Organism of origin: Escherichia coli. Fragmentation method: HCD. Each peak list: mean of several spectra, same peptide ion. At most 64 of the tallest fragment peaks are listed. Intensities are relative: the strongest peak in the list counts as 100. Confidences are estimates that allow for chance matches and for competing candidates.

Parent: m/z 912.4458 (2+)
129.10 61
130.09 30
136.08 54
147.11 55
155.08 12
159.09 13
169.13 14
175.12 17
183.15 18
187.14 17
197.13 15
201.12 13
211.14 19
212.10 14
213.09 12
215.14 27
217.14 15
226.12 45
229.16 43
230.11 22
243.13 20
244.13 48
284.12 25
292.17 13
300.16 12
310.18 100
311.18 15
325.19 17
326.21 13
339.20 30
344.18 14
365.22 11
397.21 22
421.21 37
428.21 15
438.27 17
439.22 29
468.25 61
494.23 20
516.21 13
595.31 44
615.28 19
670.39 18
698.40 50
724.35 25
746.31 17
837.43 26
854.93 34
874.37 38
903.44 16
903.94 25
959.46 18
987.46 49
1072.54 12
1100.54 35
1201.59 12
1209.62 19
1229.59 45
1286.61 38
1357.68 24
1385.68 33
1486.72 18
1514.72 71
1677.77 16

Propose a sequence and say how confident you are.
DRDEVMQILEGVEYK
Confidence: near certain, 99%

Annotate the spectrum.
129.10 → y1-H2O
130.09 → y1-NH3
136.08 → immonium Y
147.11 → y1
215.14 → int(LE-CO)
243.13 → int(LE)
292.17 → y2-H2O
300.16 → int(LEG)
310.18 → y2
311.18 → y2 isotope
421.21 → y3-H2O
439.22 → y3
494.23 → b8++
516.21 → b4
595.31 → y5
615.28 → b5
724.35 → y6
746.31 → b6
837.43 → y7
854.93 → y14++
874.37 → b7
903.44 → precursor-H2O++
903.94 → precursor-NH3++
959.46 → a8
987.46 → b8
1072.54 → a9
1100.54 → b9
1201.59 → a10
1209.62 → y10
1229.59 → b10
1286.61 → b11
1357.68 → a12
1385.68 → b12
1486.72 → a13
1514.72 → b13
1677.77 → b14